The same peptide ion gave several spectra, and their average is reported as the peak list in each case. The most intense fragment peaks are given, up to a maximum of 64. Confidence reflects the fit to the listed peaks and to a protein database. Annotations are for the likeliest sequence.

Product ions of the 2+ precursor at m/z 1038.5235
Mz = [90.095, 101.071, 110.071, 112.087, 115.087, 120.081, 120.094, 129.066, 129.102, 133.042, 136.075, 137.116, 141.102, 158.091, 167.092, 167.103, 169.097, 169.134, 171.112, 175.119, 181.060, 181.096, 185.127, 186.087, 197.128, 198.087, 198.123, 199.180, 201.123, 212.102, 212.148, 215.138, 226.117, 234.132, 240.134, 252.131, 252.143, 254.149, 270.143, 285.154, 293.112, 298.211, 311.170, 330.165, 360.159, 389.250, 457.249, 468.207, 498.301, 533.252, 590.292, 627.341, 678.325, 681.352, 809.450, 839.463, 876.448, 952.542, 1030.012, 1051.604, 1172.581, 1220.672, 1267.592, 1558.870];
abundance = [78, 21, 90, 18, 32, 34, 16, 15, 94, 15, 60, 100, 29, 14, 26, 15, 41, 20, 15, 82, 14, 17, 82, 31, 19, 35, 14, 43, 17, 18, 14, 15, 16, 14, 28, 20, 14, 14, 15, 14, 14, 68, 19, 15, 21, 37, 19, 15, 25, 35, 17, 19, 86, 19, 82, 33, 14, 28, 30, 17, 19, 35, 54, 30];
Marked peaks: y1 = 175.119 | y3 = 389.250 | y5 = 681.352 | y6 = 809.450 | y9 = 1172.581 | b4 = 498.301 | b5 = 627.341 | b10 = 1267.592 | y1-NH3 = 158.091 | a2 = 199.180 | precursor-NH3 2+ = 1030.012 | imm R-NH3 = 112.087 | imm F = 120.081 | imm Y = 136.075
Rank 1: IIRDENYFTDKYELTR (highly likely)
Modifications: none
Calculated mass: 2075.0324 Da
Organism: Escherichia coli
Residues the ladder does not order: I1-D4, N6-Y7, F8-D10, Y12-E13, L14-T15

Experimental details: Taxonomy: Escherichia coli. Spectra were acquired by HCD fragmentation.